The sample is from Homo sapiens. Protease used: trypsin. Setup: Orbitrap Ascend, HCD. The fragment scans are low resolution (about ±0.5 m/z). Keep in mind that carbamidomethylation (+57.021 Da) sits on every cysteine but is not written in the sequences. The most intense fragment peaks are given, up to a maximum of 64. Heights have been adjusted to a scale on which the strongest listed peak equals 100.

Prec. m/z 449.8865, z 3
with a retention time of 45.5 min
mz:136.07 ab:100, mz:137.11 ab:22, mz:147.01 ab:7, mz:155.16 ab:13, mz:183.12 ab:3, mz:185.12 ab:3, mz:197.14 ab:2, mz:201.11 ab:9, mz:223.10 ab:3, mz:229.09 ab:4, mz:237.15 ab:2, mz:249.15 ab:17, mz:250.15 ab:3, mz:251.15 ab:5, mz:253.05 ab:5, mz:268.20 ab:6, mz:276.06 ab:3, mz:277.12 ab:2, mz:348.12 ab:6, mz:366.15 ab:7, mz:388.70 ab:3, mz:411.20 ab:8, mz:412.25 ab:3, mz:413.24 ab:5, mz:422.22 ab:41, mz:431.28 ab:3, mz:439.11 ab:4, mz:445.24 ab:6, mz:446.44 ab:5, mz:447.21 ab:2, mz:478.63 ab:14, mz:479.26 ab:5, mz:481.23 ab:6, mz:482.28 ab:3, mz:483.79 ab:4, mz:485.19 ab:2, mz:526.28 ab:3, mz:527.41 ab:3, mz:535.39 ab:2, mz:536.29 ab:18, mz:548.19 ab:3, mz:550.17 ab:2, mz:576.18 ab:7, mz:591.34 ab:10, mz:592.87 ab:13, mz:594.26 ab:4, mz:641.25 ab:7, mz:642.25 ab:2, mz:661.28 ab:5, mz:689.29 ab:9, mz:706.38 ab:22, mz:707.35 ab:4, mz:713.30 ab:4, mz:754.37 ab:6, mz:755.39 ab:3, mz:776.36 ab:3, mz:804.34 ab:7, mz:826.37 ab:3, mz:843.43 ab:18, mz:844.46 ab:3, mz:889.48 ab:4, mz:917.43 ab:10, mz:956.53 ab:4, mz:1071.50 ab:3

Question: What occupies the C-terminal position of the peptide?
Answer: It is lysine (K).

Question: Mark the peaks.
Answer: y1 = 155.16, y2 = 268.20, y3 = 431.28, y4 = 591.34, y5 = 706.38, y6 = 843.43, y6++ = 422.22, y7 = 956.53, y7++ = 478.63, y8 = 1071.50, y8++ = 536.29, y9++ = 592.87, b7 = 917.43, y5-NH3 = 689.29, a2 = 249.15, Imm-Y = 136.07, y5 iso1 = 707.35, y6 iso1 = 844.46

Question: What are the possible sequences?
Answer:
1. YLDLHDCYLK[Label:13C(6)15N(2)], near certain

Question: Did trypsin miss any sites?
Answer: Zero.